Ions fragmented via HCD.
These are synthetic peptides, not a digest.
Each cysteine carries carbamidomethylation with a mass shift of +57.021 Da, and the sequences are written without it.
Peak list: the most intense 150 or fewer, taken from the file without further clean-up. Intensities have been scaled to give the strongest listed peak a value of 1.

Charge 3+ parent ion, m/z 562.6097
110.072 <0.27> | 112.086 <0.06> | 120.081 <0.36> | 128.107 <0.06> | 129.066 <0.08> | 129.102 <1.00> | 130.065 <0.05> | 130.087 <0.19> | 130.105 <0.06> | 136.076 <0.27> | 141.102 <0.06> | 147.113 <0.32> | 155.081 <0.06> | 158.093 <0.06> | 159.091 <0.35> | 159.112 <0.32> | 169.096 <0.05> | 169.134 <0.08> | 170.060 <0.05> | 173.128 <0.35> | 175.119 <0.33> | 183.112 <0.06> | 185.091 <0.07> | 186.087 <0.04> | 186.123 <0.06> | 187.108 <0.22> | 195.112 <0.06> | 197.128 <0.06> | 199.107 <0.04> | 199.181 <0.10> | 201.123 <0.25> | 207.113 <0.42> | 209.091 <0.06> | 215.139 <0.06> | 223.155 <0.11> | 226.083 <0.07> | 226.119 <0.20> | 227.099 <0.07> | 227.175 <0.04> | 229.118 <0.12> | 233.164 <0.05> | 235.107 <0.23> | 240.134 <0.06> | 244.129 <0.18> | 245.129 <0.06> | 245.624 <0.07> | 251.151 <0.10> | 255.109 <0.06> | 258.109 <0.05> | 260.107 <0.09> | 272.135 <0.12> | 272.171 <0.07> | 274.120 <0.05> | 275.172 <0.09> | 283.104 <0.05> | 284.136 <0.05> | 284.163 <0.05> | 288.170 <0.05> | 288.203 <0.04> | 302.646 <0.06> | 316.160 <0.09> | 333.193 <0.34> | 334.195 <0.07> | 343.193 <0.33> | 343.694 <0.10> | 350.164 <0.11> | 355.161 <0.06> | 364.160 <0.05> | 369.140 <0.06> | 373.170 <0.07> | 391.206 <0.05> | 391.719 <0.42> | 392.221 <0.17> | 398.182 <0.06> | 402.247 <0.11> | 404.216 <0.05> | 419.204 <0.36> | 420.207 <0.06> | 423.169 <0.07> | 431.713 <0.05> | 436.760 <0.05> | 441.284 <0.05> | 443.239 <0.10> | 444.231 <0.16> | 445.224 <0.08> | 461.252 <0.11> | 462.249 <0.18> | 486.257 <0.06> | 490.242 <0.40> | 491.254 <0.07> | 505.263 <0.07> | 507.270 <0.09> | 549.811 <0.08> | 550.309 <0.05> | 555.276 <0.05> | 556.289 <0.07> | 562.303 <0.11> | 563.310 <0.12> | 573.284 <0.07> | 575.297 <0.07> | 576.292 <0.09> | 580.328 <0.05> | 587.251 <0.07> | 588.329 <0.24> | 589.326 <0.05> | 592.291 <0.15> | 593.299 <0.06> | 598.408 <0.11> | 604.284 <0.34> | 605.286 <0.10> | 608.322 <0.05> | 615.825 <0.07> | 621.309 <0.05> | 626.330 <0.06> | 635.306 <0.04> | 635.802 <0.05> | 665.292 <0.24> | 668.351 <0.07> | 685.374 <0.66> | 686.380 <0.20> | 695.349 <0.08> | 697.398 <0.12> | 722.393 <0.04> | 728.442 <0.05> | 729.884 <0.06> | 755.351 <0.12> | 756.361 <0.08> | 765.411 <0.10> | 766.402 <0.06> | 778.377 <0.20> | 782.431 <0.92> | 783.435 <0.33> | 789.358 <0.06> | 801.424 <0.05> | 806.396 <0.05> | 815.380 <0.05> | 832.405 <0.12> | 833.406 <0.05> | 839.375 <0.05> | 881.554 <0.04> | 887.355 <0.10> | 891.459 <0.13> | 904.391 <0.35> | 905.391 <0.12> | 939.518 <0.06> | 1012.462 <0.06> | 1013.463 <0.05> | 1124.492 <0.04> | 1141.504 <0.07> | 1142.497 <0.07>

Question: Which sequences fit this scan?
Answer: RDFANQGDPPWNLR (confidence 99%)

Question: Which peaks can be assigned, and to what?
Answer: y1 at 175.12 | y2 at 288.20 | y3 at 402.25 | y4 at 588.33 | y5 at 685.37 | y5(2+) at 343.19 | y6 at 782.43 | y6(2+) at 391.72 | b2 at 272.14 | b3 at 419.20 | b4 at 490.24 | b4(2+) at 245.62 | b5 at 604.28 | b5(2+) at 302.65 | b7 at 789.36 | b8 at 904.39 | y1-NH3 at 158.09 | y5-NH3 at 668.35 | y6-NH3 at 765.41 | b2-NH3 at 255.11 | a3 at 391.21 | a4 at 462.25 | a5 at 576.29 | internal-PWN at 398.18 | internal-PPWNL at 608.32 | imm(R-NH3) at 112.09 | imm(F) at 120.08 | imm(W) at 159.09 | y5(2+) 13C at 343.69 | y6(2+) 13C at 392.22 | b3 13C at 420.21 | b5 13C at 605.29 | y5 13C at 686.38 | y6 13C at 783.44 | b8 13C at 905.39

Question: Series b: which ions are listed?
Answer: b2, b3, b4, b5, b7 and b8.

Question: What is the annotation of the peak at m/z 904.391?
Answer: The m/z 904.391 peak is b8, meaning the first 8 residues (RDFANQGD), charge 1+.